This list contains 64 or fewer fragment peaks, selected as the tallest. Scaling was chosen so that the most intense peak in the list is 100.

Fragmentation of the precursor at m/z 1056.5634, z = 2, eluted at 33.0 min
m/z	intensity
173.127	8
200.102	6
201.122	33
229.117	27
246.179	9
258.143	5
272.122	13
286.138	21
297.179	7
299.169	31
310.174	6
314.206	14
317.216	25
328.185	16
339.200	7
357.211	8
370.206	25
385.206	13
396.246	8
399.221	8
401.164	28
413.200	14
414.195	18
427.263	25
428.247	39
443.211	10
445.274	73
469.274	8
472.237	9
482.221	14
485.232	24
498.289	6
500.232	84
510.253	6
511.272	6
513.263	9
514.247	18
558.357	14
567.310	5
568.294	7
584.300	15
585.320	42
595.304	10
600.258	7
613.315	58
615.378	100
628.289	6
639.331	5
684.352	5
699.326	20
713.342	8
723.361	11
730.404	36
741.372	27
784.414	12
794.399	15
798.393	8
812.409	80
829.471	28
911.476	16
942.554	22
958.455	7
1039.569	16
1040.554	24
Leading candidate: TVLINTLDGKVVYNSANYK, weak
Peak identities: y2 +YK = 310.174, y8 = 958.455, b2 +TV = 201.122, b3 +L = 314.206, y11-NH3^2 = 613.315, a2 = 173.127

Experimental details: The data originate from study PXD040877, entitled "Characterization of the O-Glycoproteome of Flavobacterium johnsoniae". Biological source: Flavobacterium johnsoniae UW101. Sample details: strain: UW101; material: soluble fraction; extract: SDS-PAGE gel bands, trypsin digest. Enzyme: trypsin. Instrument of acquisition: Orbitrap Fusion Lumos.